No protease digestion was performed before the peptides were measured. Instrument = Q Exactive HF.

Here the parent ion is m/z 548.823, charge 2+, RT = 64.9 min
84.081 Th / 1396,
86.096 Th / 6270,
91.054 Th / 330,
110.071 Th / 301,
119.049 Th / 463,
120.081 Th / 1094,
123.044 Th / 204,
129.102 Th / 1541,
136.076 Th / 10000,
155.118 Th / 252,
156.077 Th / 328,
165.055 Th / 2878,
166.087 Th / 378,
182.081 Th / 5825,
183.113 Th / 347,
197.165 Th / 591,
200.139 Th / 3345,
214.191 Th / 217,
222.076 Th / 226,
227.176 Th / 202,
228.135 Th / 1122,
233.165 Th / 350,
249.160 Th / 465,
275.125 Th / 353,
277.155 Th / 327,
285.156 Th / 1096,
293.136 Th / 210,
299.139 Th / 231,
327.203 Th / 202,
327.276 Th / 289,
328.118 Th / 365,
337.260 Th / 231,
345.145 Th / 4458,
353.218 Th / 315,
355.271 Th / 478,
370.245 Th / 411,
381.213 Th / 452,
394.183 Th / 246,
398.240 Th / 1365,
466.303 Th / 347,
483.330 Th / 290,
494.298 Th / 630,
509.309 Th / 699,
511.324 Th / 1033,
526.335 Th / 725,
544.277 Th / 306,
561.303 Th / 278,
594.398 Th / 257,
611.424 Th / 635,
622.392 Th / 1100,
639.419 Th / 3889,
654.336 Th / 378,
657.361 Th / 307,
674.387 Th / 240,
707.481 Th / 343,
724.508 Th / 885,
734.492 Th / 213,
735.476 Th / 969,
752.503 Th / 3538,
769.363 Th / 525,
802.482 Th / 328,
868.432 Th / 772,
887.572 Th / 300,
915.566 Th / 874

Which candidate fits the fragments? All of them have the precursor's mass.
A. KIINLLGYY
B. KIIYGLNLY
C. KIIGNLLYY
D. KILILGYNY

Option: C; peptide: KIIGNLLYY.

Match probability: 99%
Interpreted peaks: immonium K-NH3 = 84.081; immonium L/I = 86.096; immonium Y = 136.076; y1 = 182.081; a2 = 214.191; int. II = 227.176; int. LY-CO = 249.160; int. LY = 277.155; int. IGN = 285.156; a3 = 327.276; b3-H2O = 337.260; y2 = 345.145; b3 = 355.271; int. IIGN = 398.240; b5-NH3 = 509.309; b5 = 526.335; a6 = 611.424; b6-NH3 = 622.392; b6 = 639.419; a7 = 724.508; b7-H2O = 734.492; b7-NH3 = 735.476; b7 = 752.503; a8 = 887.572; b8 = 915.566
Likely also present: NIVDFLTHH/2 at m/z 548.28, with y1 = 156.077; b2 = 228.135; y2 = 293.136; b3 = 327.203; y3 = 394.183; y5 = 654.336; y6 = 769.363; y7 = 868.432